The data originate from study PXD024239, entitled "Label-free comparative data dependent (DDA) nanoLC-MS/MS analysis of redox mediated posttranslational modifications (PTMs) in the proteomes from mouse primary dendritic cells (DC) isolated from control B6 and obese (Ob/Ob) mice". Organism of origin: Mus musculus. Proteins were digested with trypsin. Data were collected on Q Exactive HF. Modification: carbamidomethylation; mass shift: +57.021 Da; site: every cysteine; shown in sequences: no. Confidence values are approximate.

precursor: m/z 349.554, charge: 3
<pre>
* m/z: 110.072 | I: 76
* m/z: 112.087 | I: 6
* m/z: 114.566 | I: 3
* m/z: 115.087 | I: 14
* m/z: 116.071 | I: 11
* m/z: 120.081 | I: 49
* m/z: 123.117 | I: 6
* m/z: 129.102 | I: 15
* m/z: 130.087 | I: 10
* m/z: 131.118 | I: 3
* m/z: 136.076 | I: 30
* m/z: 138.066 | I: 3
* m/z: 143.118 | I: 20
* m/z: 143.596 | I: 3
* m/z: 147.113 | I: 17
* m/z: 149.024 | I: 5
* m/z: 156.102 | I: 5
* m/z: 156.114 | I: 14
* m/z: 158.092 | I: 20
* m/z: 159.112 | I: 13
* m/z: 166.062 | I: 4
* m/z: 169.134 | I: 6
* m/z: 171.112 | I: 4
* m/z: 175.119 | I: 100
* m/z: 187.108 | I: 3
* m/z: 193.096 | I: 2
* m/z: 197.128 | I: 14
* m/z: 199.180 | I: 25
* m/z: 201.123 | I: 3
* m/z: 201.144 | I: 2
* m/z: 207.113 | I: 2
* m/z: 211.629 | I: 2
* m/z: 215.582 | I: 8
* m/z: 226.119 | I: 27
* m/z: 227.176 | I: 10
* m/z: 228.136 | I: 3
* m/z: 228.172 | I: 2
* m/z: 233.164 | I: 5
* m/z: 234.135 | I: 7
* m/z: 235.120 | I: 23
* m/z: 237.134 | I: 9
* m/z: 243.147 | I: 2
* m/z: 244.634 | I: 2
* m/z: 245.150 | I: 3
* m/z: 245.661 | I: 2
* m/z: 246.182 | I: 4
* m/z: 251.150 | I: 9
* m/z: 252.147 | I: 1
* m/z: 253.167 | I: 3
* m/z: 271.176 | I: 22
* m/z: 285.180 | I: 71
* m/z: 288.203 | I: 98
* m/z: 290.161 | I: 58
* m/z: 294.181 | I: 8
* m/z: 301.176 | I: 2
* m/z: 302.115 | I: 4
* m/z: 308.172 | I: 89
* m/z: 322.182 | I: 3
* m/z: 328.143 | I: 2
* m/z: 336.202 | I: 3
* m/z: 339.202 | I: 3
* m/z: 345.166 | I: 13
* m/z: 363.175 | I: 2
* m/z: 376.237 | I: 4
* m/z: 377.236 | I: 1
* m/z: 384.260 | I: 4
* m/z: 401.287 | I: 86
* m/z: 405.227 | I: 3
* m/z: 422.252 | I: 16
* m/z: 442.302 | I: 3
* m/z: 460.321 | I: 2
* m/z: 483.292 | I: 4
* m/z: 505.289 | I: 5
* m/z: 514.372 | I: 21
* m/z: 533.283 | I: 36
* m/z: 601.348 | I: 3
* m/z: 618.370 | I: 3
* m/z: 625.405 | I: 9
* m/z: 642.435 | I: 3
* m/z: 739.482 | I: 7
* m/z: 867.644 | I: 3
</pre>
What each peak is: 175.119 y1 +R, 288.203 y2 +I, 401.287 y3 +I, 201.144 y3++, 514.372 y4 +I, 642.435 y5 +Q, 739.482 y6 +P, 171.112 b2 +GL, 308.172 b3 +H, 405.227 b4 +P, 533.283 b5 +Q, 158.092 y1-NH3, 271.176 y2-NH3, 384.260 y3-NH3, 625.405 y5-NH3, 290.161 b3-H2O, 143.118 a2, 505.289 a5, 199.180 internal-II-CO, 226.119 internal-PQ, 227.176 internal-II, 235.120 internal-HP, 251.150 internal-LH, 339.202 internal-PQI, 363.175 internal-HPQ, 110.072 imm H, 112.087 imm R-NH3
Peptide candidates:
* GLHPQIIIR 0.99
Chemical formula: C48H83N15O11; Monoisotopic mass: 1045.6396 Da; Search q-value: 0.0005; Protein: T-complex protein 1 subunit eta (Cct7, P80313); Protein's organism: Mus musculus; Cleavage: one end was not made by the enzyme; Order not shown by the fragments: G1-L2